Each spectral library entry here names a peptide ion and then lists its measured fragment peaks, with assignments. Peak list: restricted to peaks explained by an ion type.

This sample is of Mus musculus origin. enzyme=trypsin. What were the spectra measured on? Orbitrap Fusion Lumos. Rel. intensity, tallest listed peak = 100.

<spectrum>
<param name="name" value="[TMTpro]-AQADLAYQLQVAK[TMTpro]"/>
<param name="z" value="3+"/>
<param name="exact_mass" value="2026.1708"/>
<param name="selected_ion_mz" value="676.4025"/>
<mass_to_charge>101.0714 136.0761 242.1499 292.1306 305.2155 376.2508 451.3218 504.3112 522.3586 575.3500 621.4272 690.3764 732.4628 749.4896 803.4593 846.5052 862.5762 874.4983 1009.5725 1037.5715 1165.6243</mass_to_charge>
<RelativeIntensity>14 69 8 18 12 9 29 13 58 6 29 100 10 13 35 6 5 81 4 12 5</RelativeIntensity>
<ion>"immonium Q" "immonium Y" "int QL" "int YQ" "cleaved tag" "b1" "y1" "b2" "y2" "b3" "y3" "b4" "y4-NH3" "y4" "b5" "a6" "y5" "b6" "a7" "b7" "b8"</ion>
</spectrum>
Probability correct: 0.99

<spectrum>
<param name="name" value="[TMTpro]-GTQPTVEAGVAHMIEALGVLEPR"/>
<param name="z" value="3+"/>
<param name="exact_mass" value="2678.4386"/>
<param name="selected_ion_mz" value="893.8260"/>
<mass_to_charge>110.0717 175.1198 209.1050 255.1463 272.1728 463.2849 591.3446 670.3907 726.8945 771.4322 783.4785 789.4468 854.5131 888.5120 983.5591 1017.5589 1096.6406 1145.6179 1227.6814 1244.6829 1315.7231 1364.7445 1435.7797</mass_to_charge>
<RelativeIntensity>100 11 11 14 59 11 78 18 12 14 10 22 24 18 28 14 43 17 37 11 18 20 17</RelativeIntensity>
<ion>"immonium H" "y1" "int AH" "y2-NH3" "y2" "b2" "b3" "y6" "b12²⁺" "b5-H2O" "y7" "b5" "y8" "b6" "y9" "b7" "y10" "b9" "y11" "b10" "b11" "y12" "y13"</ion>
</spectrum>
Probability correct: 0.99